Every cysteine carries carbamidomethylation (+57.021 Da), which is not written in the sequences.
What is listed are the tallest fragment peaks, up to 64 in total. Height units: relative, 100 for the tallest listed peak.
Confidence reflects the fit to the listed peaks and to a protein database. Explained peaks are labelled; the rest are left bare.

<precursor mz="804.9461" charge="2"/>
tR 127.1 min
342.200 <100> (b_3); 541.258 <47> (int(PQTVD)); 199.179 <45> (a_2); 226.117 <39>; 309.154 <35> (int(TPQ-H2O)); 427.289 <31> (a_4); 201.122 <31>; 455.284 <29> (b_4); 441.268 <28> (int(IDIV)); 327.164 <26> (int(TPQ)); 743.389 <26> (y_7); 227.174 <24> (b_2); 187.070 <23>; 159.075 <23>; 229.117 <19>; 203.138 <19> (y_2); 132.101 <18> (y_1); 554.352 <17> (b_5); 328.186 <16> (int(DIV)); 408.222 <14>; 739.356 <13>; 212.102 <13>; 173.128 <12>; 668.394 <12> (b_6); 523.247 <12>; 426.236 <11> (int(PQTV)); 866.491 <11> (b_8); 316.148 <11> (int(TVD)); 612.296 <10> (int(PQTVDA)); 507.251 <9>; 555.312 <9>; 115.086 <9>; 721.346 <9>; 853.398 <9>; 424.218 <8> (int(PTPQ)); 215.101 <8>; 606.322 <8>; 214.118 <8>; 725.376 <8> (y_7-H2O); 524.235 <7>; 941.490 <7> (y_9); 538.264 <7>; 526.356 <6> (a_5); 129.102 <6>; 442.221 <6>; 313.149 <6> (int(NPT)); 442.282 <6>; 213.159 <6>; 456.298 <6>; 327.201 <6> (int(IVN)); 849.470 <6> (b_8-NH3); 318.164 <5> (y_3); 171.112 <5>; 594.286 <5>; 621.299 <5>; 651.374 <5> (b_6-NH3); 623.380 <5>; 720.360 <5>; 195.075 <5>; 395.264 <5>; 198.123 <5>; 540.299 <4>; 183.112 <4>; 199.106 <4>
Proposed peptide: LIDIVNPTPQTVDAL
How sure: 99%
Competing matches: none
PTMs: none | Formula: C72H121N17O24 | Intensity explained: 61% | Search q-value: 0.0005 | Source protein: Small ribosomal subunit protein uS10 (rpsJ, P21471) | Termini: one end was not made by the enzyme | Order not shown by the fragments: P7-T8, P9-V12

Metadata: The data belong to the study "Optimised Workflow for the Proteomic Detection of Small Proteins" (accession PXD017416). This one is from Bacillus subtilis subsp. subtilis str. 168. Recorded for this sample: strain: 168 trp+; material: cells (intracellular proteins); extract: Lys-C digest; method: Q Exactive, HCD. Fragmentation by HCD.